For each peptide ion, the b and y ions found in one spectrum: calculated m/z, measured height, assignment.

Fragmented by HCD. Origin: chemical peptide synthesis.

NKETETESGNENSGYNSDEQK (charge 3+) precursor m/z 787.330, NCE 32
- 1528.61 ... 3% "y14"
- 1441.58 ... 3% "y13"
- 1333.55 ... 5% "b12"
- 1270.52 ... 9% "y11"
- 1219.51 ... 12% "b11"
- 1141.48 ... 38% "y10"
- 1123.47 ... 6% "y20^2"
- 1090.46 ... 17% "b10"
- 1027.43 ... 61% "y9"
- 976.42 ... 15% "b9"
- 940.40 ... 88% "y8"
- 919.40 ... 12% "b8"
- 883.38 ... 40% "y7"
- 832.37 ... 23% "b7"
- 720.32 ... 100% "y6"
- 710.79 ... 4% "b13^2"
- 667.28 ... 4% "b12^2"
- 610.26 ... 16% "b11^2"
- 606.27 ... 52% "y5"
- 602.28 ... 29% "b5"
- 545.74 ... 5% "b10^2"
- 519.24 ... 27% "y4"
- 514.22 ... 6% "y9^2"
- 473.24 ... 18% "b4"
- 442.19 ... 5% "y7^2"
- 416.69 ... 2% "b7^2"
- 404.21 ... 19% "y3"
- 372.19 ... 30% "b3"
- 352.17 ... 3% "b6^2"
- 275.17 ... 29% "y2"
- 243.15 ... 25% "b2"
- 147.11 ... 18% "y1"

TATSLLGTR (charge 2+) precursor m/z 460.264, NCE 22
- 818.47 ... 4% "y8"
- 747.44 ... 100% "y7"
- 646.39 ... 36% "y6"
- 587.34 ... 4% "b6"
- 559.36 ... 20% "y5"
- 474.26 ... 8% "b5"
- 446.27 ... 41% "y4"
- 409.74 ... 4% "y8^2"
- 374.22 ... 23% "y7^2"
- 361.17 ... 4% "b4"
- 333.19 ... 35% "y3"
- 276.17 ... 3% "y2"
- 274.14 ... 12% "b3"
- 175.12 ... 4% "y1"
- 173.09 ... 56% "b2"

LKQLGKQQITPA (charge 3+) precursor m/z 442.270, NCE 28
- 924.56 ... 2% "b8"
- 569.85 ... 15% "b10^2"
- 540.35 ... 2% "b5"
- 519.33 ... 9% "b9^2"
- 483.33 ... 7% "b4"
- 462.78 ... 12% "b8^2"
- 398.76 ... 1% "b7^2"
- 370.24 ... 7% "b3"
- 288.16 ... 6% "y3"
- 242.19 ... 9% "b2"
- 187.11 ... 100% "y2"

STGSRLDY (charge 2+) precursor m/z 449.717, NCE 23
- 811.39 ... 4% "y7"
- 717.35 ... 13% "b7"
- 710.35 ... 100% "y6"
- 653.33 ... 5% "y5"
- 602.33 ... 4% "b6"
- 566.29 ... 1% "y4"
- 489.24 ... 2% "b5"
- 410.19 ... 1% "y3"
- 406.20 ... 10% "y7^2"
- 359.18 ... 2% "b7^2"
- 355.68 ... 1% "y6^2"
- 333.14 ... 1% "b4"
- 301.67 ... 1% "b6^2"
- 297.11 ... 4% "y2"
- 246.11 ... 1% "b3"
- 189.09 ... 31% "b2"
- 182.08 ... 9% "y1"

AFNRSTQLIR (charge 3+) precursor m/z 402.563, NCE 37
- 805.40 ... 3% "b7"
- 717.43 ... 32% "y6"
- 677.34 ... 3% "b6"
- 630.39 ... 15% "y5"
- 576.29 ... 2% "b5"
- 567.82 ... 39% "y9^2"
- 529.35 ... 24% "y4"
- 494.29 ... 82% "y8^2"
- 489.26 ... 6% "b4"
- 437.27 ... 8% "y7^2"
- 401.29 ... 45% "y3"
- 288.20 ... 31% "y2"
- 219.11 ... 9% "b2"
- 175.12 ... 100% "y1"

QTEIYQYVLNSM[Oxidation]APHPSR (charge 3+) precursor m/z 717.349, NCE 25
- 1224.62 ... 4% "y11"
- 1125.55 ... 11% "y10"
- 1025.49 ... 2% "b8"
- 1012.46 ... 12% "y9"
- 1011.49 ... 11% "y17^2"
- 960.97 ... 38% "y16^2"
- 926.43 ... 3% "b7"
- 898.42 ... 9% "y8"
- 896.45 ... 23% "y15^2"
- 839.90 ... 100% "y14^2"
- 811.39 ... 4% "y7"
- 763.36 ... 3% "b6"
- 758.37 ... 51% "y13^2"
- 694.34 ... 66% "y12^2"
- 664.35 ... 9% "y6"
- 635.30 ... 5% "b5"
- 612.81 ... 36% "y11^2"
- 593.32 ... 18% "y5"
- 563.28 ... 39% "y10^2"
- 506.74 ... 18% "y9^2"
- 496.26 ... 1% "y4"
- 472.24 ... 7% "b4"
- 449.71 ... 9% "y8^2"
- 406.20 ... 1% "y7^2"
- 359.20 ... 23% "y3"
- 359.16 ... 7% "b3"
- 332.68 ... 4% "y6^2"
- 297.16 ... 5% "y5^2"
- 230.11 ... 13% "b2"
- 175.12 ... 2% "y1"